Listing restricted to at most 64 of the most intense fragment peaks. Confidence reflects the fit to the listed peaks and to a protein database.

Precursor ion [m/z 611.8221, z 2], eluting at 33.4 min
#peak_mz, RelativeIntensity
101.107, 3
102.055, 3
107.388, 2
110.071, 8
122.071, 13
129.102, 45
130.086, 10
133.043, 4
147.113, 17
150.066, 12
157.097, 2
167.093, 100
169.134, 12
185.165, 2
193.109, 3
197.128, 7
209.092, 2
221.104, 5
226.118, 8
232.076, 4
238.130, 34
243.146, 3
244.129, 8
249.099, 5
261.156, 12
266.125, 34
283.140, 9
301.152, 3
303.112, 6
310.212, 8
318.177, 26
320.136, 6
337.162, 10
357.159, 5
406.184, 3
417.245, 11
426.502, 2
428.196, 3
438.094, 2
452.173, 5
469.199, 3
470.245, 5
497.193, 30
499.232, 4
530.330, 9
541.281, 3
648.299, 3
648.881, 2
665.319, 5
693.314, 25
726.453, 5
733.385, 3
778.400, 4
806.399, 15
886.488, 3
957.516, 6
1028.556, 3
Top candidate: (+57.02)-HAAC(+57.02)PVLVGNK
Probability correct: 80%
Also possible: H(+57.02)AAC(+57.02)PVLVGNK (prob. 10%)
The peaks do not settle the modification site.
Taxon: Homo sapiens
Precursor neutral mass: 1221.630 Da
Peak identities, taking the likeliest candidate:
167.09 a1
129.10 y1-H2O
266.13 b2
238.13 a2
497.19 b4
318.18 y3
693.31 b6
147.11 y1
806.40 b7
169.13 internal-PV-CO
261.16 y2
417.25 y4
337.16 b3
130.09 y1-NH3
530.33 y5
310.21 internal-PVL
110.07 imm H
244.13 y2-NH3
197.13 internal-PV
303.11 internal-AAC(+57.02)
957.52 y9
470.25 internal-C(+57.02)PVL
357.16 internal-C(+57.02)PV
665.32 a6
726.45 y7
133.04 imm C(cam)
778.40 a7
232.08 internal-AC(+57.02)
301.15 y3-NH3
1028.56 y10
428.20 internal-AC(+57.02)PV
469.20 a4
886.49 y8
101.11 imm K
243.15 y2-H2O
157.10 internal-VG

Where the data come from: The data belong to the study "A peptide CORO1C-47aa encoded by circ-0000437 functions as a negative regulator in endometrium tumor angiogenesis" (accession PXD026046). Species: Homo sapiens. The sample: strain: Ishikawa; material: cells; treatment: anti-HA immunoprecipitation. Peptides were generated by digestion with trypsin. Note that the data were acquired on LTQ Orbitrap Elite with HCD fragmentation.